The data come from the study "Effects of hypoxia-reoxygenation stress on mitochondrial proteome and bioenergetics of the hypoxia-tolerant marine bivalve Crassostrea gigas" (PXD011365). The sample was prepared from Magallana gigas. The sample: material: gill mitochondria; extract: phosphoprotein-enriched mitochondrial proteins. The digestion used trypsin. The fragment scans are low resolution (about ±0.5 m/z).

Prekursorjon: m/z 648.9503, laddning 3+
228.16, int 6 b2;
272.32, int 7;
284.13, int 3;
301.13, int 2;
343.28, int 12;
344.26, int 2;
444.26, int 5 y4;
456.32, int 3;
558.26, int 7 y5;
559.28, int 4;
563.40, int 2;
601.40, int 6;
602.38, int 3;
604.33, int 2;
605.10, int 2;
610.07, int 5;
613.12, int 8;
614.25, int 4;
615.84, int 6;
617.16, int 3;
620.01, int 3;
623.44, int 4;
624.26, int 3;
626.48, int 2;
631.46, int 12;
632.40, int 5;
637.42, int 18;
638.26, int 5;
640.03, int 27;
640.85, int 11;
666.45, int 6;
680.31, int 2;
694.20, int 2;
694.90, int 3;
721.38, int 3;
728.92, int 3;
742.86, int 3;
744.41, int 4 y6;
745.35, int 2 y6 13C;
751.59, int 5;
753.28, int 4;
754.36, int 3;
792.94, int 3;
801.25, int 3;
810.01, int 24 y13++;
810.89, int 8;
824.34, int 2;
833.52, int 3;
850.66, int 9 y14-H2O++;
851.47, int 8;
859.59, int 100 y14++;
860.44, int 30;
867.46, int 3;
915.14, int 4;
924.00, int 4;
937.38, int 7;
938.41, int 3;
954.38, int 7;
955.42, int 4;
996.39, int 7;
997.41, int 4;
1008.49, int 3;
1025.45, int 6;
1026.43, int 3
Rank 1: VQVYDHGQNC(cam)WNGPDR
Conf.: 0.90
Molecular formula: C82H117N27O27S
Error: -2.2 ppm
Matched intensity: 34%
Cleavages seen: 5 of 15
Measured neutral mass: 1943.829 Da
Order not shown by the fragments: V1-Q2, Y4-C10, G13-R16